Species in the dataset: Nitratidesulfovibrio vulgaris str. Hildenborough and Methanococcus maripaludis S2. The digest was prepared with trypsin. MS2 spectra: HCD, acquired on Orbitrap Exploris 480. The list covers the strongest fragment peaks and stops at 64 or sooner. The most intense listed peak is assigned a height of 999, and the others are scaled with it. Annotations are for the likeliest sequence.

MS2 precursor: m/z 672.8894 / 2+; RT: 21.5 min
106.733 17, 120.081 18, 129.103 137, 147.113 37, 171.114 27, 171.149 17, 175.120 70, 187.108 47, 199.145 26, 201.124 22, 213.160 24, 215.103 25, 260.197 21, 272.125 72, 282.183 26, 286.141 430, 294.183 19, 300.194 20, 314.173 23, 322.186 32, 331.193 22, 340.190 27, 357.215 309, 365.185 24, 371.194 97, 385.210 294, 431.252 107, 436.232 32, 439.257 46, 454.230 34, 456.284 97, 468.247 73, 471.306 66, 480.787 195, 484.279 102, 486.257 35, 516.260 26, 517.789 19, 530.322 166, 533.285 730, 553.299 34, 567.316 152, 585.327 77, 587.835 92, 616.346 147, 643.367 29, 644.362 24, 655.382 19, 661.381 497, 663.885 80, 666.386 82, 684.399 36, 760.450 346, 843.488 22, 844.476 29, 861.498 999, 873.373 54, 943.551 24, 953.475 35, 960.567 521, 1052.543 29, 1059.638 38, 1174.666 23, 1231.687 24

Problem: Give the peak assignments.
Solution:
120.081  F immonium
171.114  b2+
171.149  int. VV-CO
175.120  y1+
187.108  int. DV-CO
199.145  int. VV
201.124  int. VT
215.103  int. DV
272.125  int. GDV
282.183  int. VVT-H2O
286.141  b3+
300.194  int. VVT
314.173  int. DVV
331.193  y6++
357.215  a4+
371.194  int. GDVV
385.210  b4+
431.252  y8++
436.232  y4+
456.284  a5+
480.787  y9++
484.279  b5+
516.260  y5-NH3+
530.322  y10++
533.285  y5+
567.316  b6-H2O+
585.327  b6+
587.835  y11++
616.346  y12++
661.381  y6+
663.885  p-H2O++
666.386  b7-H2O+
684.399  b7+
760.450  y7+
843.488  y8-H2O+
844.476  y8-NH3+
861.498  y8+
960.567  y9+
1059.638  y10+
1174.666  y11+
1231.687  y12+

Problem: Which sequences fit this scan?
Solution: LGDVVTVKPGFGR
Confidence: 99%

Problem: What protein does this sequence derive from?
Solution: Large ribosomal subunit protein bL9 (rplI, Q72DH1, Nitratidesulfovibrio vulgaris), residues 15 to 27.

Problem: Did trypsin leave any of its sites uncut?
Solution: None.

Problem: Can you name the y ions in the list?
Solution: y1, y4, y5, y6, y7, y8, y9, y10, y11 and y12.

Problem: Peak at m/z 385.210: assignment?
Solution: Ion: b4+. m/z: 385.210. Corresponds to the first 4 residues (LGDV), charge 1+.